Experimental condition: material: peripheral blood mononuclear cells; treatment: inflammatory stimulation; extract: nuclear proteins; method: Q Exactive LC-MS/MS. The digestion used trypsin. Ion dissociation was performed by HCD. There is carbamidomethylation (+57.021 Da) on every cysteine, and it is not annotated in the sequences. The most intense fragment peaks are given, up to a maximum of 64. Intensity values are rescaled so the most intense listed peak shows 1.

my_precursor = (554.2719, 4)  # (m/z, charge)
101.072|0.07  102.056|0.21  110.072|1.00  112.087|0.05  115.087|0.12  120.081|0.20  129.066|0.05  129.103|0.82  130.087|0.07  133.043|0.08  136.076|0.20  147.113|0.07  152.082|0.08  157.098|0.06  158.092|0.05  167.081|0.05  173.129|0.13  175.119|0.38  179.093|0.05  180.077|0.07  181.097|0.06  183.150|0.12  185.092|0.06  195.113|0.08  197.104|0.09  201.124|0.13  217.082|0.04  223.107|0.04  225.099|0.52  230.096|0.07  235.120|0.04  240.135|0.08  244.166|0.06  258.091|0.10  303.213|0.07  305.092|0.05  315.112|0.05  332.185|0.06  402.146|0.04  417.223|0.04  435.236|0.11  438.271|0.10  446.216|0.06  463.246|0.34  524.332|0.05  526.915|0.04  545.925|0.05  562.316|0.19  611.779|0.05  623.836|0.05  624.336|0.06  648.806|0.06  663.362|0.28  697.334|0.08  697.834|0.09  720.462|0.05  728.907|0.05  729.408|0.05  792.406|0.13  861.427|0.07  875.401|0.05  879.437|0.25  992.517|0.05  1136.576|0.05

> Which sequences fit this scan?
{"HSPIKEEPCGSLSETVCKR": "99%"}

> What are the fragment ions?
immonium E = 102.056 | immonium H = 110.072 | immonium R-NH3 = 112.087 | immonium C(cam) = 133.043 | int(SP-CO) = 157.098 | y(1)-NH3 = 158.092 | int(SP-H2O) = 167.081 | int(SL-CO) = 173.129 | y(1) = 175.119 | int(SP) = 185.092 | a(2) = 197.104 | int(SL) = 201.124 | int(SE) = 217.082 | b(2) = 225.099 | int(PC-CO) = 230.096 | int(PC) = 258.091 | y(2) = 303.213 | int(CGS) = 305.092 | int(PCG) = 315.112 | y(5)²⁺ = 332.185 | int(PCGS) = 402.146 | b(4)-H2O = 417.223 | b(4) = 435.236 | y(3)-NH3 = 446.216 | y(3) = 463.246 | y(4) = 562.316 | b(11)²⁺ = 611.779 | y(11)²⁺ = 648.806 | y(5) = 663.362 | y(12)²⁺ = 697.334 | y(12)²⁺ isotope = 697.834 | y(6) = 792.406 | y(7)-H2O = 861.427 | y(7) = 879.437 | y(8) = 992.517 | y(10) = 1136.576

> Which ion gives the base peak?
That peak, m/z 110.072, is immonium H: the immonium ion of histidine.

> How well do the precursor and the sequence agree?
With a calculated m/z of 554.2715, the error comes to +0.7 ppm.